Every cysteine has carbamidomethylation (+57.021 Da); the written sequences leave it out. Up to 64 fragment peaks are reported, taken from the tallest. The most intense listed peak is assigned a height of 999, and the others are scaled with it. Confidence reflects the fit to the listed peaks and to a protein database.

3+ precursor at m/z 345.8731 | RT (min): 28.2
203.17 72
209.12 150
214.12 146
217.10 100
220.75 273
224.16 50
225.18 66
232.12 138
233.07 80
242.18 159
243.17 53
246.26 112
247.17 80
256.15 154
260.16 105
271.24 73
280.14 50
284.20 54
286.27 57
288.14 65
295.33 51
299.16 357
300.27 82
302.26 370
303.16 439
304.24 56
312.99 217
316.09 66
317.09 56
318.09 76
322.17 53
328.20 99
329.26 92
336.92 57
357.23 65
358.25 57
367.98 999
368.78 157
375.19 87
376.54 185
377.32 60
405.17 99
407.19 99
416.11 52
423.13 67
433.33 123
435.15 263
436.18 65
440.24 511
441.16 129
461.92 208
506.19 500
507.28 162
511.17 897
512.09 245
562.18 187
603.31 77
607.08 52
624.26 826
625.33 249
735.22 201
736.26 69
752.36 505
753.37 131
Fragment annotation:
mz,ion
232.12,y_2
303.16,y_3
440.24,y_4
220.75,y_4++
511.17,y_5
624.26,y_6
312.99,y_6++
752.36,y_7
433.33,y_8++
461.92,y_9++
284.20,b_3
299.16,b_6++
214.12,y_2-H2O
423.13,y_4-NH3
256.15,a_3 or y_5++
441.16,y_4 13C
512.09,y_5 13C
625.33,y_6 13C
753.37,y_7 13C
Call: IGIQLAHAGR
Est. probability: 99%
Mods: none | Elemental formula: C45H78N16O12 | Theoretical neutral mass: 1034.5985 Da | Matched intensity: 50% | Protein match: NADPH dehydrogenase (namA, P54550) | Precursor neutral mass: 1034.597 Da | Residues whose order the peaks leave open: G9-R10

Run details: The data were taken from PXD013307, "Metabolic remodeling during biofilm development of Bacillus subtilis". The sample originates from Bacillus subtilis subsp. subtilis NCIB 3610 = ATCC 6051 = DSM 10. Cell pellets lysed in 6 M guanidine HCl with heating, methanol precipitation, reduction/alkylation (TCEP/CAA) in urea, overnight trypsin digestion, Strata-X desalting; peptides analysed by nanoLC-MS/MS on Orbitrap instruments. Conditions of this sample: strain: NCIB 3610; material: pellicle biofilm cells; time: 28 h. The digest was prepared with trypsin. Fragmentation mode: HCD. MS2 resolution: low (0.5 m/z tolerance).